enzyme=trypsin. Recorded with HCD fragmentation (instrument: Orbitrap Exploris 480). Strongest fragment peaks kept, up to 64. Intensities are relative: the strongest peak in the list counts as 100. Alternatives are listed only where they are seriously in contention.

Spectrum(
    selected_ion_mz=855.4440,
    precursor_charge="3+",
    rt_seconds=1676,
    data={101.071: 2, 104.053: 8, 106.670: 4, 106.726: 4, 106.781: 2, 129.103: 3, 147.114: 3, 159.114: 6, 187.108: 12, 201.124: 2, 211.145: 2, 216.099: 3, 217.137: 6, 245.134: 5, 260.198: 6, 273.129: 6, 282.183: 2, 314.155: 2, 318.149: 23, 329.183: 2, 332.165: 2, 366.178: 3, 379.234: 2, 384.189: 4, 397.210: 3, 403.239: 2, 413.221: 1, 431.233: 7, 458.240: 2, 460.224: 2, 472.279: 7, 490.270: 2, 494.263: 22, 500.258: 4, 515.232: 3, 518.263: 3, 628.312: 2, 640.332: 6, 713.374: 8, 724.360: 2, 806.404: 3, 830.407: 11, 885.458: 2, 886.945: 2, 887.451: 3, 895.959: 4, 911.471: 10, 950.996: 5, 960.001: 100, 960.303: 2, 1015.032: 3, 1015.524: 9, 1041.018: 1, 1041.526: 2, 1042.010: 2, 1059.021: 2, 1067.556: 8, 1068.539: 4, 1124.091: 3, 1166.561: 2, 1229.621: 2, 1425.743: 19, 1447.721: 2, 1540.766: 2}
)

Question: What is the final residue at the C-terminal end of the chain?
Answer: Lysine [K].

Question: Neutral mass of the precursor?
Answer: It comes to 2563.310 Da, via (m/z − 1.00728) × 3.

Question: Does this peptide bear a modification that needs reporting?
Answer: No, there is none to report.

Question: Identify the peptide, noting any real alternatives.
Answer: SVMLSQPPLADPVSQERQEPDLK (confident)

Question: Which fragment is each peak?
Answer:
immonium Q 101.071
immonium M 104.053
y1-18 129.103
y1 147.114
a2 159.114
b2 187.108
LS internal 201.124
PL internal 211.145
SQ internal 216.099
ML-28 internal 217.137
ML internal 245.134
y2 260.198
PLA internal 282.183
MLS-18 internal 314.155
b3 318.149
LSQ internal 329.183
MLS internal 332.165
PPLA internal 379.234
PLAD internal 397.210
a4 403.239
b4-18 413.221
b4 431.233
MLSQ internal 460.224
y4 472.279
a5 490.270
PPLAD internal 494.263
b5-18 500.258
b5 518.263
b6-18 628.312
y12^2 713.374
y14^2 806.404
y16^2 911.471
y17-18^2 950.996
y17^2 960.001
y18-18^2 1015.032
y18-17^2 1015.524
y19^2 1067.556
y20^2 1124.091
y10 1229.621
y12 1425.743
y13 1540.766